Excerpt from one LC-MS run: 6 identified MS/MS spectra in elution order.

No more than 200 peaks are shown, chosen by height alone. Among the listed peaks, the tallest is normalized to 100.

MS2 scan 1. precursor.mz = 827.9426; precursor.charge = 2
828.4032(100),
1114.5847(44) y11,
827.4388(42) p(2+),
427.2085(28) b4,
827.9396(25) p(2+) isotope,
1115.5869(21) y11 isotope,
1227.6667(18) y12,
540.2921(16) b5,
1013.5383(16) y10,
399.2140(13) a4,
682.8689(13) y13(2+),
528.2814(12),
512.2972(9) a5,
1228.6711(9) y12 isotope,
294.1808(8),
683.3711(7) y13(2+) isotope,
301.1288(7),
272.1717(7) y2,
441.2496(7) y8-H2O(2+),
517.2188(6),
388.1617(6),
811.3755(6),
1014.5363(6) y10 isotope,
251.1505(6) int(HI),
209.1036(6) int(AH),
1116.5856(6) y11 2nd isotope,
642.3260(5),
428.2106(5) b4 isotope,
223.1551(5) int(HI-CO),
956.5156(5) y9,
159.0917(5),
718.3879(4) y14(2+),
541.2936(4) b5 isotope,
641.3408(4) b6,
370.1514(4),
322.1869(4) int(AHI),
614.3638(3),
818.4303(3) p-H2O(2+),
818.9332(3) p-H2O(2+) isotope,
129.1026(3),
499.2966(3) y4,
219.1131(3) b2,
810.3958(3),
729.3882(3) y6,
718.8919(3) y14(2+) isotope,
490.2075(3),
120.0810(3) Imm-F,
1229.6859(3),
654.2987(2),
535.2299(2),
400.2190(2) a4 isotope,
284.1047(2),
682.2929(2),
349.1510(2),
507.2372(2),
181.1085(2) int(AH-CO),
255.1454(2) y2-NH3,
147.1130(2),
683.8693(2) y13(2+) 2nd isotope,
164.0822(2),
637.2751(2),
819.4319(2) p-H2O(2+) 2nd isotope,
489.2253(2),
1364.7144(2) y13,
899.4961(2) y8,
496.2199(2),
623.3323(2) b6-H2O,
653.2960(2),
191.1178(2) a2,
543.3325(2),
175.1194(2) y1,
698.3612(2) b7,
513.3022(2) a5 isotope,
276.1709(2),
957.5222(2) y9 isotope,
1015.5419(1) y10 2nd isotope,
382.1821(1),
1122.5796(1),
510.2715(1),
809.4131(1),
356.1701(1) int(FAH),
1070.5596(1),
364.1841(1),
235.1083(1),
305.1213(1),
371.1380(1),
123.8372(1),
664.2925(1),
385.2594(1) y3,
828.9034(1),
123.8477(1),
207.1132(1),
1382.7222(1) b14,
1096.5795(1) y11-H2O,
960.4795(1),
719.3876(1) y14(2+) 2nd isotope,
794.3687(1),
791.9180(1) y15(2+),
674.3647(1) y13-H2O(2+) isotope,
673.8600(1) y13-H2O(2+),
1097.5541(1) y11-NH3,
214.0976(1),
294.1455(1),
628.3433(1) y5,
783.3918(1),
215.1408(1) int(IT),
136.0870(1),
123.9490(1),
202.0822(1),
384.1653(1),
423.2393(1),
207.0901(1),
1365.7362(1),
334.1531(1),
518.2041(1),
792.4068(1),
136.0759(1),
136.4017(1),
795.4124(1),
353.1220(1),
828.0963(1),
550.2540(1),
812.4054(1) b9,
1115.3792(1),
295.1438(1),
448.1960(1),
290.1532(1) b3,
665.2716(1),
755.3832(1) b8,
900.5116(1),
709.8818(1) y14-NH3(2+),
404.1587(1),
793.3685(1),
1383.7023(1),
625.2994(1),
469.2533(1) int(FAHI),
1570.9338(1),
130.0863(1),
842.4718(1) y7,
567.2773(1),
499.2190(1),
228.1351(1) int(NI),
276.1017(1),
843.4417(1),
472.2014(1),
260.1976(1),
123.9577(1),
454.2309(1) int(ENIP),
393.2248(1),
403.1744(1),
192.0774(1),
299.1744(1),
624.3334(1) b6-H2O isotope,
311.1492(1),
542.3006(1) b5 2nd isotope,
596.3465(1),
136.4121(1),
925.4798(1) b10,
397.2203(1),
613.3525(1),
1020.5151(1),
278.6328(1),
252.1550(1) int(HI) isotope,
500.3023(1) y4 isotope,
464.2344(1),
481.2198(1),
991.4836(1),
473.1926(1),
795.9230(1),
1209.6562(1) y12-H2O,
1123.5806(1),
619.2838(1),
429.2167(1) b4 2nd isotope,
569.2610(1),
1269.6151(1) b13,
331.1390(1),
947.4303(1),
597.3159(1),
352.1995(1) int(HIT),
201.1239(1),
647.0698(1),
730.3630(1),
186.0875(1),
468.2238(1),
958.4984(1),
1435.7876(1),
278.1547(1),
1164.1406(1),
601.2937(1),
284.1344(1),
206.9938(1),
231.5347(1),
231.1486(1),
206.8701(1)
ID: AFAHITGGGLTENIPR picked at isotope +1
Confidence: very strong
Monoisotopic mass: 1652.8635 Da
Order not fixed by the main ion series: none

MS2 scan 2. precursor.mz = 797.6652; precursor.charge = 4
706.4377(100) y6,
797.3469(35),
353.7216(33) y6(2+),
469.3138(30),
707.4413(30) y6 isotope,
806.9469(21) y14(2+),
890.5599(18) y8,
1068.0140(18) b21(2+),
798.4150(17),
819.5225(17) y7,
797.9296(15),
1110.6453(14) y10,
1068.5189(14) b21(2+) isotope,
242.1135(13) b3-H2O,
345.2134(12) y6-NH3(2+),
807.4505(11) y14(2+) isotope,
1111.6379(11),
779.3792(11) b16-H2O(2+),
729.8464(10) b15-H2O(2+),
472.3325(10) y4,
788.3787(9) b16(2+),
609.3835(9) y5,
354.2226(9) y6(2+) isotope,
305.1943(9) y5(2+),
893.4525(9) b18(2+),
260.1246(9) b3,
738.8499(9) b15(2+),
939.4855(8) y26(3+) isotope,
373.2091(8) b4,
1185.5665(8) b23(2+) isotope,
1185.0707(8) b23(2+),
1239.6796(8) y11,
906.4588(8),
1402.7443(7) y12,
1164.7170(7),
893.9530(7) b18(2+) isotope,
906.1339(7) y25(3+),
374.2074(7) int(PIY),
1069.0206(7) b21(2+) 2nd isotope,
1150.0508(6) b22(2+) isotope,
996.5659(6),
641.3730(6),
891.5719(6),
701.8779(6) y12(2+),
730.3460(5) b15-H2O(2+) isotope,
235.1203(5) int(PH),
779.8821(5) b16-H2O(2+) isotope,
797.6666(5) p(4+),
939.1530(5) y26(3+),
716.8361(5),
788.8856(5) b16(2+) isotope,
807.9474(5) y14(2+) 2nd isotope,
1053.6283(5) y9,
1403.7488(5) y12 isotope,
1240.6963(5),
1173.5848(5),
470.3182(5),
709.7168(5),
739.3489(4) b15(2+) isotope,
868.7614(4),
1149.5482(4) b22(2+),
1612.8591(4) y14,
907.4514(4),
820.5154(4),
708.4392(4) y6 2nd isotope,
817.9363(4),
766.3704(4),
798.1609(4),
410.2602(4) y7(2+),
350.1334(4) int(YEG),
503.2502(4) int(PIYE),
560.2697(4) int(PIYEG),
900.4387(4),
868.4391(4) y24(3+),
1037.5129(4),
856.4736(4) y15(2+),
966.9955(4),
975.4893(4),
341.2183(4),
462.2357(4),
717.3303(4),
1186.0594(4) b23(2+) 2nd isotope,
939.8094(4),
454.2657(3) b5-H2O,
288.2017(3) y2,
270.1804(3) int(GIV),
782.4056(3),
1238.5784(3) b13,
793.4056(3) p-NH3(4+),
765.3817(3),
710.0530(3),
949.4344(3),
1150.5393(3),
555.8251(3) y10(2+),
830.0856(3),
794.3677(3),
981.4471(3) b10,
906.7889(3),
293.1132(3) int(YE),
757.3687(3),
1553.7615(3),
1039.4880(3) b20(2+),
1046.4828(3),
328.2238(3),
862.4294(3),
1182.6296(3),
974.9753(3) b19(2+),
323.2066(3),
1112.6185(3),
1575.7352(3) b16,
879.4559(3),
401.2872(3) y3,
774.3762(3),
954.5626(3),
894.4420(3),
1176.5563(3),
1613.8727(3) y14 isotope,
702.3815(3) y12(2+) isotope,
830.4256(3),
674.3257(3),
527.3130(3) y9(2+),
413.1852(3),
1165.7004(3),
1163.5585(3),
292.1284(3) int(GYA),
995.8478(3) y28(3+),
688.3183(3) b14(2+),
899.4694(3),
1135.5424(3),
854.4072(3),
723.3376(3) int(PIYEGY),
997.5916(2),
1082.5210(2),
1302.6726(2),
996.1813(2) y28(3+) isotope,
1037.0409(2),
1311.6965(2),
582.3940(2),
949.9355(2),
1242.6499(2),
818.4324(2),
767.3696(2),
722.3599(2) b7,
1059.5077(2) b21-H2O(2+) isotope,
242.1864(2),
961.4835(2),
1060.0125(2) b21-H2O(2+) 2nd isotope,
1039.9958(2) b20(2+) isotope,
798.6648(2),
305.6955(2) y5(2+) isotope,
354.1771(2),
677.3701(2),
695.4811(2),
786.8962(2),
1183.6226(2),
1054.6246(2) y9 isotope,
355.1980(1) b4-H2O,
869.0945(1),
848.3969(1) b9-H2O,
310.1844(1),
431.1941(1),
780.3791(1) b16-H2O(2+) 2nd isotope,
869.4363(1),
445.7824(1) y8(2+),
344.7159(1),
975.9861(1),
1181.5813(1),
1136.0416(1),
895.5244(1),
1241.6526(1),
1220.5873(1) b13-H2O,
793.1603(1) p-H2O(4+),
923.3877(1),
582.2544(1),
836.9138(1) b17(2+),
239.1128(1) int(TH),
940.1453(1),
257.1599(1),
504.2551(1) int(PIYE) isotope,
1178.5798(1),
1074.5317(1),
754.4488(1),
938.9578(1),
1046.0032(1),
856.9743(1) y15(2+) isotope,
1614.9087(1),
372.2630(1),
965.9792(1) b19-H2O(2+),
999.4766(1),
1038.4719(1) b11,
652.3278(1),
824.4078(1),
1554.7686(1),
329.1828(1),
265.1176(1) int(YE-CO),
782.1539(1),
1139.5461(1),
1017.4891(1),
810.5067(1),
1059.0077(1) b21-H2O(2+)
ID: TTGIVLDSGDGVTHTVPIYEGYALPHAILR and a sodium ion in place of a proton (+21.982 Da), position not fixed by the fragments
Confidence: strong

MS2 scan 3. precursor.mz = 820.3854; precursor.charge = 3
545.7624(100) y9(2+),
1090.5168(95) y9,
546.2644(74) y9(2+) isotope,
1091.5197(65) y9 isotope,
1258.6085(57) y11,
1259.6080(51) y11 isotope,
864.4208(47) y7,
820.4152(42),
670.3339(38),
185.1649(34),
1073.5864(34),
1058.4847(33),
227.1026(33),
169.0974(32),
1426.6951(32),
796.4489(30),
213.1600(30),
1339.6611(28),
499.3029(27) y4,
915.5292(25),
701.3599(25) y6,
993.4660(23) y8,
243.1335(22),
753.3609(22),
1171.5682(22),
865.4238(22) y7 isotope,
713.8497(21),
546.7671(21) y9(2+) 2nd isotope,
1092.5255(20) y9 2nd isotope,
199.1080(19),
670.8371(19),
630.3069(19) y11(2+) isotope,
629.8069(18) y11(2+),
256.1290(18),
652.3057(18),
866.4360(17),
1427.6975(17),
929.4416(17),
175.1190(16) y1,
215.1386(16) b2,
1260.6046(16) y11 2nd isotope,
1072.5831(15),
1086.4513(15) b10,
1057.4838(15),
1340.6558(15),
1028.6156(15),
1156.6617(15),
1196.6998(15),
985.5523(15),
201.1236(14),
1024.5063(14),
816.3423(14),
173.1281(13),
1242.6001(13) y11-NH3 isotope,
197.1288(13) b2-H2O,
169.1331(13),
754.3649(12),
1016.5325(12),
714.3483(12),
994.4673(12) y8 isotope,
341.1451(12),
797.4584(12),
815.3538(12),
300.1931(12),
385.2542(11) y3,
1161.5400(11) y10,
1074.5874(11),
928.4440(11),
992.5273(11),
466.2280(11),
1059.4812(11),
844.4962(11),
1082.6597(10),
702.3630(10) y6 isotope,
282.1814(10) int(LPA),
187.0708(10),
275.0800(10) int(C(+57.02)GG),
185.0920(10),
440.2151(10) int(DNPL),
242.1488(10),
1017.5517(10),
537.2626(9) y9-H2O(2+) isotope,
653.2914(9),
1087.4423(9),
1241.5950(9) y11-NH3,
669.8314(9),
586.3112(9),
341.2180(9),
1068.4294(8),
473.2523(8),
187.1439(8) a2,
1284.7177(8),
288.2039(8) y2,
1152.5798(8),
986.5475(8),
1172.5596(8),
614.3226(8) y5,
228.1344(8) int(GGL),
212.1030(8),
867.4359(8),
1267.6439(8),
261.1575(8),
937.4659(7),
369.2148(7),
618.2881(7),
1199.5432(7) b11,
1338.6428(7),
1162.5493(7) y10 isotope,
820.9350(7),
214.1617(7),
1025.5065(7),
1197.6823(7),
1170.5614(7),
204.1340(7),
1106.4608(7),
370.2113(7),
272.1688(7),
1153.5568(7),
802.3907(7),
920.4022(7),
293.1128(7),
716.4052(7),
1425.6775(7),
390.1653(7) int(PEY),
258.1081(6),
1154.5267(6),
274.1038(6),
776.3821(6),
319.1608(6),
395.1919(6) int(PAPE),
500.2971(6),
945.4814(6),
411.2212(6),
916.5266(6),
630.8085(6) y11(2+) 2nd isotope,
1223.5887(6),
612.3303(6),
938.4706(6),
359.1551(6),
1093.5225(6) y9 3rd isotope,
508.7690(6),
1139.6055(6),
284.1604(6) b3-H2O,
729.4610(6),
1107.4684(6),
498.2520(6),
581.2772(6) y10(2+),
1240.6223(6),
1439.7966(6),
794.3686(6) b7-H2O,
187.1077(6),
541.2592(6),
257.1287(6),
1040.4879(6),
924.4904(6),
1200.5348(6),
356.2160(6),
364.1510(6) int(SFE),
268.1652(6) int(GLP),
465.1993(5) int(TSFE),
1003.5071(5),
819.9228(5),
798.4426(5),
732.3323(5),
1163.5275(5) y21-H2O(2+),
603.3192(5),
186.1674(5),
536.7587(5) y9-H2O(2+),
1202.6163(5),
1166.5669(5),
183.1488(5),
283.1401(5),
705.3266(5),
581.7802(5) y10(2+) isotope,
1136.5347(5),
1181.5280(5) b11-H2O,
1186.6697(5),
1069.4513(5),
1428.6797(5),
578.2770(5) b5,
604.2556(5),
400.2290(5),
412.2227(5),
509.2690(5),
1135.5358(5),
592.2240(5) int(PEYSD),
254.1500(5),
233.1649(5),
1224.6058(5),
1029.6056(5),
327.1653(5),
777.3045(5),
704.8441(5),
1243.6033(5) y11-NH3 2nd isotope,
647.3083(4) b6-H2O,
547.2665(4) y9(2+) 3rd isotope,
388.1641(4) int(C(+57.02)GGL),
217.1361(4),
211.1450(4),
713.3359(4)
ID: ITSFESFC(+57.02)GGLPAPEYSDNPLR picked at isotope +2
Confidence: very strong
Monoisotopic mass: 2456.1318 Da
Order not fixed by the main ion series: I1-T2, S3-E5, S6-G10

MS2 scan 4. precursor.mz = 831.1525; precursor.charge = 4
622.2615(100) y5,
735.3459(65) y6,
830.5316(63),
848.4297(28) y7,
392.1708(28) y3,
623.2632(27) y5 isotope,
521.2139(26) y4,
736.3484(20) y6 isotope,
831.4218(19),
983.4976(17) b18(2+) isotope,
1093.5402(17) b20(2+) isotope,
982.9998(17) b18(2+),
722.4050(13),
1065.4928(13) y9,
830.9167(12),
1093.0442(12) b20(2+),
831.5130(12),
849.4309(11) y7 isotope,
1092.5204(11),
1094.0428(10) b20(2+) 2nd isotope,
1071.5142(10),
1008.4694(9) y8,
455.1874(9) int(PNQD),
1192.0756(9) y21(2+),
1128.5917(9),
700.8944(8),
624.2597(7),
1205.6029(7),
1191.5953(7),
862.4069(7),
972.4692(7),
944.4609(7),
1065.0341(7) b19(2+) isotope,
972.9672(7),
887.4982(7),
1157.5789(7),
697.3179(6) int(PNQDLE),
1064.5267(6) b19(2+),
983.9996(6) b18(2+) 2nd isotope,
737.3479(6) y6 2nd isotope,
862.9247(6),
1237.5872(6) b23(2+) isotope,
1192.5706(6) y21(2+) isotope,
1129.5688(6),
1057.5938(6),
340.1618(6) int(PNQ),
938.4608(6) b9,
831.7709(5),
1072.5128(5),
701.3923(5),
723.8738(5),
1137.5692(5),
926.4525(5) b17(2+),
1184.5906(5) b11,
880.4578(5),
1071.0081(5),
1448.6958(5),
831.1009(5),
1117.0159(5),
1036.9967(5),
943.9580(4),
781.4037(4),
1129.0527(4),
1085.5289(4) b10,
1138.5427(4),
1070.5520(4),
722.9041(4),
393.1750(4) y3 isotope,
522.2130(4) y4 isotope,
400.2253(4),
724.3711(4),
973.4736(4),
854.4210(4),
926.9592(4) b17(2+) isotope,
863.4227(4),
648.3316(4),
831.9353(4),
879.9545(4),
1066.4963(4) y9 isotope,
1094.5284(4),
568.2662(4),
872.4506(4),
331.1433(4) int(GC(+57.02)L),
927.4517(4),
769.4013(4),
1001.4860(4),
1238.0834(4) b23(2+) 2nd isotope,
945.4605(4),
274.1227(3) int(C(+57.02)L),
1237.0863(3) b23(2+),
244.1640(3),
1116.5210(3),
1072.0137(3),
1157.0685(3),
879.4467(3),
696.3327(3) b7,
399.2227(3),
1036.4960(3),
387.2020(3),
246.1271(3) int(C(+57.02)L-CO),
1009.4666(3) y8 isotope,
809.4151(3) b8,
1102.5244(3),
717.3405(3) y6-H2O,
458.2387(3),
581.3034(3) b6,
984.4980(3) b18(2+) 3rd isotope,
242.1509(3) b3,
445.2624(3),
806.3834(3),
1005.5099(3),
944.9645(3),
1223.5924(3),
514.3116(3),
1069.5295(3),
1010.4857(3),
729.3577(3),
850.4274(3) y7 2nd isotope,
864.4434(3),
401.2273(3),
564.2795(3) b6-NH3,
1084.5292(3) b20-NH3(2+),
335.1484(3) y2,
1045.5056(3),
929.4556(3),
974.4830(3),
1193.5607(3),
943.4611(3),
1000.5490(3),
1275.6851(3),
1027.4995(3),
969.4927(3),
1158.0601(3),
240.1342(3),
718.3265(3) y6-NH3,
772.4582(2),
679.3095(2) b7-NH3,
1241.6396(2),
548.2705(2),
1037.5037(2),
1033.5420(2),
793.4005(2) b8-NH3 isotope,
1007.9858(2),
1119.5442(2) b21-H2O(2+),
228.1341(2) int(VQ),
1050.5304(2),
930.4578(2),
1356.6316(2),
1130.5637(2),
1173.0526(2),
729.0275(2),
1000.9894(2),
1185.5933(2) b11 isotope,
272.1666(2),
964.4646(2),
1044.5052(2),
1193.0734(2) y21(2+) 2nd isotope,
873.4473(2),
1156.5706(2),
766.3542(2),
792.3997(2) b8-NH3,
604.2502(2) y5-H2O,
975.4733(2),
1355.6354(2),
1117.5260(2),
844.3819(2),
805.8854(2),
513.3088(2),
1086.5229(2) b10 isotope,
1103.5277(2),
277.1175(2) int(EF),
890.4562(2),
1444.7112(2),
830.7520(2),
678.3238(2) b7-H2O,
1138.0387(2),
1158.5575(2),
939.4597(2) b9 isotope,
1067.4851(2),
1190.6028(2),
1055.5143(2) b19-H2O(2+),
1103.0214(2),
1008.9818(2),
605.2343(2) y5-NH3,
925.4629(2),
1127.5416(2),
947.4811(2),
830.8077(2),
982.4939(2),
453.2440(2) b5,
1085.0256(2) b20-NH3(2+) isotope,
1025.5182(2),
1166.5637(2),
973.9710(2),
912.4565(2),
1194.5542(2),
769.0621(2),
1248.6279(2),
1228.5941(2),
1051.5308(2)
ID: AGLPNQDLEFVQFHPTGIYGAGC(+57.02)LITEGC(+57.02)R picked at isotope +1
Confidence: very strong
Monoisotopic mass: 3319.5754 Da
Order not fixed by the main ion series: A1-L3, P4-N5, Q12-G17, C29-R30

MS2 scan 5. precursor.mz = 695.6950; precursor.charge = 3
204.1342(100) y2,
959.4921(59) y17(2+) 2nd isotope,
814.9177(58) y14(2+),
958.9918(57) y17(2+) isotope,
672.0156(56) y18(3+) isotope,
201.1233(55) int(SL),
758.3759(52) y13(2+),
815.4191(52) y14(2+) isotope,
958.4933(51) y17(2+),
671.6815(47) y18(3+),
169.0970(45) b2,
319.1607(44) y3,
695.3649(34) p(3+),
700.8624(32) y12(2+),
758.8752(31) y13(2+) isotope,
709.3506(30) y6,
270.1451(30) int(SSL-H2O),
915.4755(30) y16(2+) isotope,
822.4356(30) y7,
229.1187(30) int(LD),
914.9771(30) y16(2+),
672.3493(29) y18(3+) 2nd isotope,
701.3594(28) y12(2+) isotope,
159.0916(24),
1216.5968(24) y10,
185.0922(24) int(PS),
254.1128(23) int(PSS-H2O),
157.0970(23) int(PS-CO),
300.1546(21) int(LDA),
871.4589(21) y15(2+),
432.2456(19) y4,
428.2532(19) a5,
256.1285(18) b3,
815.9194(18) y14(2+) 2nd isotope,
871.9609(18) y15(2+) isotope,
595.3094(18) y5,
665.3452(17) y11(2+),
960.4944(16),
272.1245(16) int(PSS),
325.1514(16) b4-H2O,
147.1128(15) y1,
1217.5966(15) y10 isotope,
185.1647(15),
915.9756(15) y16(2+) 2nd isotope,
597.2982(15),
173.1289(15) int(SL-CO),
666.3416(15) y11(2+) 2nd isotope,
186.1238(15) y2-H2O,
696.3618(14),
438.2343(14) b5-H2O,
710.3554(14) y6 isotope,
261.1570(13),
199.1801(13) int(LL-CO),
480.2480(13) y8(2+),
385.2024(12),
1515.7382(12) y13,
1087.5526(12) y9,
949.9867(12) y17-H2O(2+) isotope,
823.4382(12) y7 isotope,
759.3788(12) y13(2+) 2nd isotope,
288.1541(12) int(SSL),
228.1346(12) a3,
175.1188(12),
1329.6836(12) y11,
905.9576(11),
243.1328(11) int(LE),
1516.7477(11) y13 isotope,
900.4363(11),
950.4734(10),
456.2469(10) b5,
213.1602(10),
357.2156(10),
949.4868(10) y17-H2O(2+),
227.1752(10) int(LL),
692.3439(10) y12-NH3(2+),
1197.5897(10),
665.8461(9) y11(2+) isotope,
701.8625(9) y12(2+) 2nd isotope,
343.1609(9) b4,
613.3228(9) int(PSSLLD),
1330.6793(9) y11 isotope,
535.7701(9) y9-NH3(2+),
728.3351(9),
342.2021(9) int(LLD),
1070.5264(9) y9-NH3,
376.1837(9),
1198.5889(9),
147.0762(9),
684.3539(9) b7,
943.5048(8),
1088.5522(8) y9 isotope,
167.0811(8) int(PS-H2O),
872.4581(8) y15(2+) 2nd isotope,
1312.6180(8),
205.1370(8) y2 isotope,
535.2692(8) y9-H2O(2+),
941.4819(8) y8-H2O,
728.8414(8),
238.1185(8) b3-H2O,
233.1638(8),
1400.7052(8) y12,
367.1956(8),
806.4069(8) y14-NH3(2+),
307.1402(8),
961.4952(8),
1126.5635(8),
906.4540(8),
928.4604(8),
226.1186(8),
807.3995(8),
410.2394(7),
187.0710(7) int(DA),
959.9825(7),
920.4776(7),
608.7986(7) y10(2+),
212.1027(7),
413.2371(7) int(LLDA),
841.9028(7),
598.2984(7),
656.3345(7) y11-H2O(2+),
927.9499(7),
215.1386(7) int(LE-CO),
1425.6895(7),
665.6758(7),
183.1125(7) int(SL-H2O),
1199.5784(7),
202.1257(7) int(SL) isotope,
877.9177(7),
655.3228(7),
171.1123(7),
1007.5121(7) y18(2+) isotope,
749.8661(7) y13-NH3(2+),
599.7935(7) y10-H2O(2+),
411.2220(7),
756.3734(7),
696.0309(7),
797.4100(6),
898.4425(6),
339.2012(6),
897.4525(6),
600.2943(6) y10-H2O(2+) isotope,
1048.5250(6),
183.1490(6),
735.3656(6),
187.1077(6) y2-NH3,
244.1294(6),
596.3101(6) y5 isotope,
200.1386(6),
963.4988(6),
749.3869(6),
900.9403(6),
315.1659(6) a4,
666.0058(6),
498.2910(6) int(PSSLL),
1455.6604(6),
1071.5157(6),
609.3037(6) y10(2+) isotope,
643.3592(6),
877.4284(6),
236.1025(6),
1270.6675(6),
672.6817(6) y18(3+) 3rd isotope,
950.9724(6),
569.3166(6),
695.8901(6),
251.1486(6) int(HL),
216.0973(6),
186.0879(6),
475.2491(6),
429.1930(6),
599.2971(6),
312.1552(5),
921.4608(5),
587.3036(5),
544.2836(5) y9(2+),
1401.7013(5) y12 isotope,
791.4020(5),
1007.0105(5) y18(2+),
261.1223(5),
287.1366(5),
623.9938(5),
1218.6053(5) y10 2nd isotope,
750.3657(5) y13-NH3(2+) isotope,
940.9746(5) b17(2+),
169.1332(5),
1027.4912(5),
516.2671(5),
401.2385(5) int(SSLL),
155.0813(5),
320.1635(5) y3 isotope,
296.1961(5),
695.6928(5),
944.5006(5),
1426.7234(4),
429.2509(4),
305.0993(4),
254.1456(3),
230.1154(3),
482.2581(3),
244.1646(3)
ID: APSSLLDALEQHLNYLDGK picked at isotope +1
Confidence: very strong
Monoisotopic mass: 2083.0586 Da
Order not fixed by the main ion series: none

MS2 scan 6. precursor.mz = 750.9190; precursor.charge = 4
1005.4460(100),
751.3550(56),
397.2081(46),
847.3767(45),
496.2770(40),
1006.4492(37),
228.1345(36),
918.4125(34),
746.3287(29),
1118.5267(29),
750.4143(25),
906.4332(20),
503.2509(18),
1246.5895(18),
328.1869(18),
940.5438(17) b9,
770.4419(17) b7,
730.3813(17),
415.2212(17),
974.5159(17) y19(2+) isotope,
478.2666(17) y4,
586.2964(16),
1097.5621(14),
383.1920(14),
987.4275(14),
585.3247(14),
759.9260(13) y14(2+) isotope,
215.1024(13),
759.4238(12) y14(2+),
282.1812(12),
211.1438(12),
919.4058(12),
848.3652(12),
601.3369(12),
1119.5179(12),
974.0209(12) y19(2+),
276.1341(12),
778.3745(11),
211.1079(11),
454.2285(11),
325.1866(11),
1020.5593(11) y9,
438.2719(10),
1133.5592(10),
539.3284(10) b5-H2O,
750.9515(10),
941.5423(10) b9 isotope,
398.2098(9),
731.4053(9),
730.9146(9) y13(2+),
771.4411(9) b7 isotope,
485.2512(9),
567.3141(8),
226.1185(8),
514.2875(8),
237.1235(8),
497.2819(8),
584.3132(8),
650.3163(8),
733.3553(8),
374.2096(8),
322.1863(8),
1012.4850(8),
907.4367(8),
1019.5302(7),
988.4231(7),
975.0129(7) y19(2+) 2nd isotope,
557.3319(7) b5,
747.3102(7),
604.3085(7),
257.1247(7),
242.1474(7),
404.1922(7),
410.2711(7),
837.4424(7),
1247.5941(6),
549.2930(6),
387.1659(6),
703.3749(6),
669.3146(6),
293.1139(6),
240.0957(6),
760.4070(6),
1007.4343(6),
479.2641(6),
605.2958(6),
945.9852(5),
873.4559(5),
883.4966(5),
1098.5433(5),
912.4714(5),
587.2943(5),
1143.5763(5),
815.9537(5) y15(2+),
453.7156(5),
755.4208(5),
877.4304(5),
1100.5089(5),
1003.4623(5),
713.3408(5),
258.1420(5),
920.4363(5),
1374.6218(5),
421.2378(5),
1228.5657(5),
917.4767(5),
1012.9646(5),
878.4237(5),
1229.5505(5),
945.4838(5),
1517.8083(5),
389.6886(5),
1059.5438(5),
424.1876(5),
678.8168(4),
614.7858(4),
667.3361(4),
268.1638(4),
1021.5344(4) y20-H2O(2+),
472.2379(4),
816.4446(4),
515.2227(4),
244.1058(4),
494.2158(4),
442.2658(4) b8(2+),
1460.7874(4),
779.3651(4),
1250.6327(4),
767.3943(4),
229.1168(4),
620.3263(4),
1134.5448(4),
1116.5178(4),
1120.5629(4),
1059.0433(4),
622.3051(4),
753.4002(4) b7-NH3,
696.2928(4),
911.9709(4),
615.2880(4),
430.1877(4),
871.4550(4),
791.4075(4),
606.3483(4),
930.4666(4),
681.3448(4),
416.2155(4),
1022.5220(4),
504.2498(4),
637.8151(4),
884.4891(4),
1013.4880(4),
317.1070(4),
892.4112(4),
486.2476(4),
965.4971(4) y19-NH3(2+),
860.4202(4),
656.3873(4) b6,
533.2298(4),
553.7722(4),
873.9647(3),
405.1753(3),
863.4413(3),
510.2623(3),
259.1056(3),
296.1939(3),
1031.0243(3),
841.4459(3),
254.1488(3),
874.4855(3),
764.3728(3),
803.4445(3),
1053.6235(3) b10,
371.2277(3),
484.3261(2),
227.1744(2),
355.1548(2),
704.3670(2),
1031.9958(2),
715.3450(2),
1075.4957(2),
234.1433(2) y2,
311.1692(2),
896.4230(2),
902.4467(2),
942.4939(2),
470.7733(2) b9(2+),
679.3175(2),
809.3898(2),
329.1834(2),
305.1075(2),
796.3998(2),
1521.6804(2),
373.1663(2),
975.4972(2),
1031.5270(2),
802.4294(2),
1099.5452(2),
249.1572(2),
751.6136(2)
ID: KITDVVNIGIGGSDLGPLMVTEALKPFSK picked at isotope +1
Confidence: strong
Monoisotopic mass: 2998.6413 Da
Order not fixed by the main ion series: K1-V5, G11-D14, P17-V20, T21-K25, P26-F27, S28-K29

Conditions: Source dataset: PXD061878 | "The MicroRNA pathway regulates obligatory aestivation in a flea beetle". Material from Psylliodes chrysocephalus was analysed. Conditions of this sample: material: whole body, adult females (pool of 4). Digestion protease: trypsin. Recorded with HCD fragmentation (instrument: Q Exactive).